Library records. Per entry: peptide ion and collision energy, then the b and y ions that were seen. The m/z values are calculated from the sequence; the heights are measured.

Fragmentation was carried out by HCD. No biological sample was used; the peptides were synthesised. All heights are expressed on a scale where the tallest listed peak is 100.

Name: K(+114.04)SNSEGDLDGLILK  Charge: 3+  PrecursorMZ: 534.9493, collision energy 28
m/z 147.113, intensità 13 (y1); m/z 187.144, intensità 2 (y3^2+); m/z 260.197, intensità 17 (y2); m/z 330.177, intensità 4 (b2); m/z 330.651, intensità 4 (b5^2+); m/z 359.162, intensità 2 (b6^2+)
m/z 373.281, intensità 10 (y3); m/z 386.252, intensità 8 (y7^2+); m/z 416.675, intensità 11 (b7^2+); m/z 443.766, intensità 1 (y8^2+); m/z 444.220, intensità 9 (b3); m/z 473.217, intensità 2 (b8^2+)
m/z 486.365, intensità 5 (y4); m/z 530.731, intensità 2 (b9^2+); m/z 531.252, intensità 21 (b4); m/z 543.386, intensità 43 (y5); m/z 658.413, intensità 100 (y6); m/z 660.295, intensità 20 (b5)
m/z 717.316, intensità 9 (b6); m/z 771.497, intensità 28 (y7); m/z 832.343, intensità 69 (b7); m/z 886.524, intensità 8 (y8); m/z 943.546, intensità 30 (y9); m/z 1117.476, intensità 4 (b10)
m/z 1230.560, intensità 4 (b11)

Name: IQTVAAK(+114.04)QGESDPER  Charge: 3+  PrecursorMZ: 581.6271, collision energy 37
m/z 175.119, intensità 23 (y1); m/z 242.150, intensità 18 (b2); m/z 343.198, intensità 7 (b3); m/z 401.214, intensità 100 (y3); m/z 516.241, intensità 5 (y4); m/z 580.271, intensità 5 (y9^2+)
m/z 603.273, intensità 18 (y5); m/z 651.308, intensità 2 (y11^2+); m/z 732.316, intensità 6 (y6); m/z 789.337, intensità 47 (y7); m/z 917.396, intensità 28 (y8); m/z 1159.534, intensità 7 (y9)
m/z 1230.571, intensità 6 (y10); m/z 1301.608, intensità 8 (y11)

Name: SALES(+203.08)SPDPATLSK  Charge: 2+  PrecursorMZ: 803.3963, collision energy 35
m/z 147.113, intensità 1 (y1); m/z 159.076, intensità 8 (b2); m/z 234.145, intensità 6 (y2); m/z 272.160, intensità 13 (b3); m/z 347.229, intensità 4 (y3); m/z 401.203, intensità 6 (b4)
m/z 414.727, intensità 2 (y8^2+); m/z 448.277, intensità 9 (y4); m/z 616.366, intensità 100 (y6); m/z 731.393, intensità 3 (y7); m/z 828.446, intensità 38 (y8); m/z 915.478, intensità 13 (y9)

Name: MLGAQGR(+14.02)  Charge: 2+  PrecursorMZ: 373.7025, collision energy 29
m/z 189.135, intensità 7 (y1); m/z 245.132, intensità 6 (b2); m/z 246.156, intensità 3 (y2); m/z 302.153, intensità 4 (b3); m/z 308.182, intensità 2 (y6^2+); m/z 374.215, intensità 10 (y3)
m/z 445.252, intensità 7 (y4); m/z 502.273, intensità 100 (y5); m/z 615.357, intensità 27 (y6)

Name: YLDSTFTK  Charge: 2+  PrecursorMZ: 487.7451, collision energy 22
m/z 147.113, intensità 2 (y1); m/z 248.160, intensità 4 (y2); m/z 277.155, intensità 51 (b2); m/z 392.182, intensità 6 (b3); m/z 395.229, intensità 2 (y3); m/z 406.213, intensità 2 (y7^2+)
m/z 496.277, intensità 3 (y4); m/z 583.309, intensità 10 (y5); m/z 698.336, intensità 100 (y6); m/z 811.420, intensità 17 (y7)

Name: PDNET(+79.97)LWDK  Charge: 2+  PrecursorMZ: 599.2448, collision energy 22
m/z 147.113, intensità 82 (y1); m/z 213.087, intensità 97 (b2); m/z 262.140, intensità 100 (y2); m/z 327.130, intensità 19 (b3); m/z 448.219, intensità 70 (y3); m/z 456.173, intensità 37 (b4)
m/z 561.303, intensità 81 (y4); m/z 750.271, intensità 12 (b6); m/z 871.360, intensità 17 (y6); m/z 936.350, intensità 31 (b7); m/z 985.403, intensità 86 (y7); m/z 1051.377, intensità 88 (b8)
m/z 1100.430, intensità 83 (y8)

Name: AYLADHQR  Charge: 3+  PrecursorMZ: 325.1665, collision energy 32
m/z 175.119, intensità 46 (y1); m/z 220.622, intensità 39 (y3^2+); m/z 235.108, intensità 6 (b2); m/z 278.135, intensità 24 (y4^2+); m/z 303.178, intensità 38 (y2); m/z 313.654, intensità 28 (y5^2+)
m/z 370.196, intensità 8 (y6^2+); m/z 440.236, intensità 100 (y3); m/z 555.263, intensità 43 (y4); m/z 626.300, intensità 86 (y5); m/z 739.385, intensità 12 (y6)

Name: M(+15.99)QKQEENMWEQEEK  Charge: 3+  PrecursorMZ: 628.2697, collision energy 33
m/z 147.113, intensità 19 (y1); m/z 276.101, intensità 17 (b2); m/z 276.155, intensità 18 (y2); m/z 395.674, intensità 4 (b6^2+); m/z 405.198, intensità 16 (y3); m/z 452.695, intensità 15 (b7^2+)
m/z 532.255, intensità 5 (b4); m/z 533.257, intensità 31 (y4); m/z 661.297, intensità 12 (b5); m/z 662.299, intensità 91 (y5); m/z 790.340, intensità 16 (b6); m/z 848.378, intensità 100 (y6)
m/z 904.383, intensità 21 (b7); m/z 979.419, intensità 20 (y7); m/z 1035.423, intensità 6 (b8); m/z 1093.462, intensità 12 (y8)

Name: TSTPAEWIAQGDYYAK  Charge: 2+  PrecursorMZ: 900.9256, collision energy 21
m/z 147.113, intensità 3 (y1); m/z 218.150, intensità 5 (y2); m/z 290.135, intensità 2 (b3); m/z 381.213, intensità 5 (y3); m/z 458.225, intensità 3 (b5); m/z 544.277, intensità 4 (y4)
m/z 587.267, intensità 7 (b6); m/z 659.304, intensità 2 (y5); m/z 672.317, intensità 1 (y11^2+); m/z 716.325, intensità 16 (y6); m/z 756.362, intensità 100 (y13^2+); m/z 773.346, intensità 6 (b7)
m/z 806.886, intensità 30 (y14^2+); m/z 844.384, intensità 13 (y7); m/z 850.402, intensità 5 (y15^2+); m/z 886.430, intensità 9 (b8); m/z 915.421, intensità 34 (y8); m/z 957.468, intensità 3 (b9)
m/z 1028.505, intensità 19 (y9); m/z 1085.526, intensità 3 (b10); m/z 1214.584, intensità 16 (y10); m/z 1343.627, intensità 6 (y11); m/z 1414.664, intensità 2 (y12); m/z 1420.638, intensità 1 (b13)
m/z 1511.717, intensità 12 (y13); m/z 1583.701, intensità 1 (b14)

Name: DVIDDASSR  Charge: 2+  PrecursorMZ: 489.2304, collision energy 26
m/z 215.103, intensità 45 (b2); m/z 262.151, intensità 2 (y2); m/z 328.187, intensità 6 (b3); m/z 349.183, intensità 6 (y3); m/z 382.183, intensità 19 (y7^2+); m/z 420.220, intensità 12 (y4)
m/z 443.214, intensità 2 (b4); m/z 535.247, intensità 27 (y5); m/z 650.274, intensità 90 (y6); m/z 763.358, intensità 100 (y7)

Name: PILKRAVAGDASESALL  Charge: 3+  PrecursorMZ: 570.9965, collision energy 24
m/z 132.102, intensità 35 (y1); m/z 211.144, intensità 19 (b2); m/z 245.186, intensità 22 (y2); m/z 316.223, intensità 1 (y3); m/z 324.228, intensità 2 (b3); m/z 546.830, intensità 3 (b11^2+)
m/z 590.346, intensità 4 (b12^2+); m/z 654.867, intensità 12 (b13^2+); m/z 698.383, intensità 24 (b14^2+); m/z 733.902, intensità 100 (b15^2+); m/z 790.444, intensità 40 (b16^2+)